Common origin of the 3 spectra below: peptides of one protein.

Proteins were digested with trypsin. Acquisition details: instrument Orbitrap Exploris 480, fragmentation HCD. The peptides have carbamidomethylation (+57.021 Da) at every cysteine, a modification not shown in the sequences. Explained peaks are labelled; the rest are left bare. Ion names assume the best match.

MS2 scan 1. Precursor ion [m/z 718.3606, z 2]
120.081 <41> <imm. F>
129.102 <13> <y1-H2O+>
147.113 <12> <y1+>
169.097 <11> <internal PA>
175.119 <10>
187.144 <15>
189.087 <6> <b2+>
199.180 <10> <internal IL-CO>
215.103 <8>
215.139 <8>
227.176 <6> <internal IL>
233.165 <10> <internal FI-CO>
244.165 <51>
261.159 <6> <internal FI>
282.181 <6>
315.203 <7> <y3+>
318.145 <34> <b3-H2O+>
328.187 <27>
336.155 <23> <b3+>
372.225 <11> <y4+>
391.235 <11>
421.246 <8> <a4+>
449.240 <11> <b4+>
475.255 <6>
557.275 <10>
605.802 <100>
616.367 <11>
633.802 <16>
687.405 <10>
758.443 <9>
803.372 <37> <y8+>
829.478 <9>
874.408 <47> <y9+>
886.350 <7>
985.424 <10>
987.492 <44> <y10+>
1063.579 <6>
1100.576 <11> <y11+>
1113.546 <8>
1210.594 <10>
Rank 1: TSFILAGENMGPAK
Estimated confidence: probable, 90%
Alternative assignments: -

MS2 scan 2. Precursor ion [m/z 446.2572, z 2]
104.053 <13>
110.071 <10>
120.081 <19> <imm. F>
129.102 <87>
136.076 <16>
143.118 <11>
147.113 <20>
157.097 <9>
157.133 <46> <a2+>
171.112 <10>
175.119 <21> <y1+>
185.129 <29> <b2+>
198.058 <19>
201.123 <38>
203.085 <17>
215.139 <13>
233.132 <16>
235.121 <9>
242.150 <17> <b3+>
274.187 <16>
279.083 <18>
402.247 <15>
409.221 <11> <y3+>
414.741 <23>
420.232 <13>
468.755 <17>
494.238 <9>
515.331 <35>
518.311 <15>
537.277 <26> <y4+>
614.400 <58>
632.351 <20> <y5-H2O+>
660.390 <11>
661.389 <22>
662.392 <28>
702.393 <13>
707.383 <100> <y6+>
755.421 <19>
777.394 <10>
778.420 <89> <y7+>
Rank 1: IAGLQFSR
Estimated confidence: secure, 99%
Alternative assignments: -

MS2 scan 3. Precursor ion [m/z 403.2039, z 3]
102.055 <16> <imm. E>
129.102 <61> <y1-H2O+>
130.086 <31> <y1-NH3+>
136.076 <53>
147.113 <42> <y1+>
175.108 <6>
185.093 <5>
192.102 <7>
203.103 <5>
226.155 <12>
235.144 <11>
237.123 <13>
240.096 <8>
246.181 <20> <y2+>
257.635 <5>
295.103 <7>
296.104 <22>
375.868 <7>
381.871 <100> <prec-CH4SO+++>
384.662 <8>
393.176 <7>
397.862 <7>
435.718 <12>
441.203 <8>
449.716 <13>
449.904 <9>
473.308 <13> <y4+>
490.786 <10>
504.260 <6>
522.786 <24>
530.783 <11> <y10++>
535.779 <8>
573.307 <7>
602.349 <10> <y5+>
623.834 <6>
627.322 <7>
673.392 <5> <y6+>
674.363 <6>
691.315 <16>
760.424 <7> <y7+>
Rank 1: M[Oxidation]GDKSAENIVK
Estimated confidence: secure, 99%
Alternative assignments: -

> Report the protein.
DNA ligase (ligA, A0A139KQI5, Bacteroides intestinalis).

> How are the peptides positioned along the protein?
MGDKSAENIVK (512-522), IAGLQFSR (602-609), TSFILAGENMGPAK (659-672).

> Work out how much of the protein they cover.
Of the 694 residues in the protein, the peptides cover 33, or 5%.